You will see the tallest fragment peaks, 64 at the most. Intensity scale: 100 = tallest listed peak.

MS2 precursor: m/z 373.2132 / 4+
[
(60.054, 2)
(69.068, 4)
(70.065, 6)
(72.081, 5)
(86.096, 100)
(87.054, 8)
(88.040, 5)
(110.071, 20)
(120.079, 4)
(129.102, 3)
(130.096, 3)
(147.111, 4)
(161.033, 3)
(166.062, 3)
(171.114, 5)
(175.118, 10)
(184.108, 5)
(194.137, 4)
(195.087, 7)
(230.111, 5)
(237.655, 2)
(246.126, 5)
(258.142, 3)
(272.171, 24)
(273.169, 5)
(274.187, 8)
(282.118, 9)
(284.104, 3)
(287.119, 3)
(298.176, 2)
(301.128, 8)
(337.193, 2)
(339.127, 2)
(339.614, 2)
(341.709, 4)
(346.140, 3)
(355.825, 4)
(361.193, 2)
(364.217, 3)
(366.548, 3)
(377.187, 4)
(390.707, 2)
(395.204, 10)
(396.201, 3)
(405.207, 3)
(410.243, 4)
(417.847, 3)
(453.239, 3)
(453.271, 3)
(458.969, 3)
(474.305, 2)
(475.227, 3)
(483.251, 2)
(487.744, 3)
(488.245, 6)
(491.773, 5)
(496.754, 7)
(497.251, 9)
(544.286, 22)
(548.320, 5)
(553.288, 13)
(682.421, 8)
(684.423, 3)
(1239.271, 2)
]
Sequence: HGSIIYHPSLLPR, 0.90; else HGSIIYHPSILPR, 0.10
I/L variants: identical fragment masses.
Mods: none; Formula: C69H108N20O17; Calculated mass: 1488.8201 Da; Precursor mass error: +2.4 ppm; Cleavages seen: 11 of 12; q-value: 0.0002; Observed mass: 1488.824 Da; Residues whose order the peaks leave open: H1-G2
Marked peaks for the leading candidate:
175.12  y1
272.17  y2
682.42  y6
410.24  y7++
491.77  y8++
548.32  y9++
195.09  b2
282.12  b3
395.20  b4
453.24  b8++
496.75  b9++
553.29  b10++
377.19  b4-H2O
487.74  b9-H2O++
544.29  b10-H2O++
258.14  internal GSI
298.18  internal PSL
301.13  internal YH
70.07  imm P
86.10  imm L/I
110.07  imm H

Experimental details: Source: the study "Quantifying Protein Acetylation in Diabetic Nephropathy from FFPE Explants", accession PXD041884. Sample source (organism): Homo sapiens. Experimental condition: material: kidney explant tissue (formalin-fixed paraffin-embedded); clinical group: non-diabetic control. Digestion enzyme: trypsin. MS/MS on 6550 iFunnel Q-TOF LC/MS, fragmentation by CID.